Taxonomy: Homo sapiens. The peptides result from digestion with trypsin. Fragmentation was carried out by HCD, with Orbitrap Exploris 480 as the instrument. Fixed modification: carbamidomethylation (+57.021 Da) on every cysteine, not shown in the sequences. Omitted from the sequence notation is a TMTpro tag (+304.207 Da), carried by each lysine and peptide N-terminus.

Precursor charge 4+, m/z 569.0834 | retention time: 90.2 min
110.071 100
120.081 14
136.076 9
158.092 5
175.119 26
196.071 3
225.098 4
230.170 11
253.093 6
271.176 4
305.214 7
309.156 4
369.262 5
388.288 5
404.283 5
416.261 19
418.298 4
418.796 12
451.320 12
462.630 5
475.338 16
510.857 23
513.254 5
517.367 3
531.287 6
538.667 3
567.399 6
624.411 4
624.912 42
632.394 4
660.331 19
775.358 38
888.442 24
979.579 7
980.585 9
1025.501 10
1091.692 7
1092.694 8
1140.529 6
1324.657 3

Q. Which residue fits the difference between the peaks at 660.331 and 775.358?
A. The gap amounts to 115.027; the matching residue is asparagine (N) with deamidation at residue mass 115.027.

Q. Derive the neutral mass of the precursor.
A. In daltons, 2272.304, from (m/z − 1.00728) × 4.

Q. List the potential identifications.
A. KVLAIDHLN[+0.9840]EDQLR, almost certain

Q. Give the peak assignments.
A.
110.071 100 immonium H
120.081 14 none
136.076 9 none
158.092 5 y1-NH3
175.119 26 y1
196.071 3 none
225.098 4 internal DH-CO
230.170 11 none
253.093 6 internal DH
271.176 4 y2-NH3
305.214 7 cleaved tag
309.156 4 none
369.262 5 b1++
388.288 5 none
404.283 5 none
416.261 19 y3
418.298 4 none
418.796 12 b2++
451.320 12 none
462.630 5 b7+++
475.338 16 b3++
510.857 23 b4++
513.254 5 y8++
517.367 3 none
531.287 6 y4
538.667 3 b9+++
567.399 6 b5++
624.411 4 none
624.912 42 b6++
632.394 4 none
660.331 19 y5
775.358 38 y6
888.442 24 y7
979.579 7 none
980.585 9 none
1025.501 10 y8
1091.692 7 none
1092.694 8 none
1140.529 6 y9
1324.657 3 y11

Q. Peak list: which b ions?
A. b1, b2, b3, b4, b5, b6, b7 and b9.

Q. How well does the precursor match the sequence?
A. m/z (calc) = 569.0832; error = +0.4 ppm.

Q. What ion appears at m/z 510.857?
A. m/z 510.857 corresponds to b4++, i.e. the first 4 residues (KVLA), charge 2+.

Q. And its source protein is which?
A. Troponin T, cardiac muscle (TNNT2, P45379), residues 227 to 240.